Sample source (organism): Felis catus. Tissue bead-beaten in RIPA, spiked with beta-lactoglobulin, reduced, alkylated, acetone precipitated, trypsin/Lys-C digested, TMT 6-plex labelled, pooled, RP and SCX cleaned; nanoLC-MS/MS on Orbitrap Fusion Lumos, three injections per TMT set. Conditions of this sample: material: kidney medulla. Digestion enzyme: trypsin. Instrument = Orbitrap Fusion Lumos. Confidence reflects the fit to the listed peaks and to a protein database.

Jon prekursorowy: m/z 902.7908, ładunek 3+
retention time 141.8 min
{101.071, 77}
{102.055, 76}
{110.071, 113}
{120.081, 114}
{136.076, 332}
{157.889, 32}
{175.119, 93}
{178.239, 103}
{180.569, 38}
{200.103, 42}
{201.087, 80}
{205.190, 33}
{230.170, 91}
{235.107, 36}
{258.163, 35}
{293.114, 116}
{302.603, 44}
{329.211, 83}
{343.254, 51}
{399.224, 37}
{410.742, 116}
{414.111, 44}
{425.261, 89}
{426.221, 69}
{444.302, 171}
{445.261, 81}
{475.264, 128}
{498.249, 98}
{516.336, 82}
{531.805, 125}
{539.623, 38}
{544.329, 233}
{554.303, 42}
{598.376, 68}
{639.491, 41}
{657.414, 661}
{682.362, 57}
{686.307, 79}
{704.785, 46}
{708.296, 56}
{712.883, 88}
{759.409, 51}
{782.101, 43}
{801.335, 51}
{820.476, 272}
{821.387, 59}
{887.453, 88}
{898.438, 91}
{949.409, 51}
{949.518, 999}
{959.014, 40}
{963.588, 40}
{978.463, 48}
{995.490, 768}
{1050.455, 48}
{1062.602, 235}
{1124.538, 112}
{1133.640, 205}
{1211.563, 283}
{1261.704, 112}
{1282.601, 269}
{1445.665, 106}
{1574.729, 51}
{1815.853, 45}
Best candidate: (tmt)-TNVLYELAQYASEPSEQEHLR [99%]
Formula: C116[13C]4H185N30[15N]O40
Precursor mass error: +0.2 ppm
Matched intensity: 72%
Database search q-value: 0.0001
Protein: NADPH--cytochrome P450 reductase (POR, A0ABI7WFJ3)
Organism: Felis catus
Precursor neutral mass: 2705.351 Da
Ions assigned: y1 (175.12) | y3 (425.26) | y4 (554.30) | y5 (682.36) | y7 (898.44) | y8 (995.49) | y8^2 (498.25) | y9 (1124.54) | y10 (1211.56) | y11 (1282.60) | y12 (1445.67) | b2 (445.26) | b3 (544.33) | b4 (657.41) | b5 (820.48) | b6 (949.52) | b7 (1062.60) | b8 (1133.64) | b9 (1261.70) | y8-NH3 (978.46) | a3 (516.34) | int(AQ) (200.10) | int(YA) (235.11) | int(YE) (293.11) | int(PSEQEH) (708.30) | immonium Q (101.07) | immonium E (102.06) | immonium H (110.07) | immonium Y (136.08) | tag ion (230.17)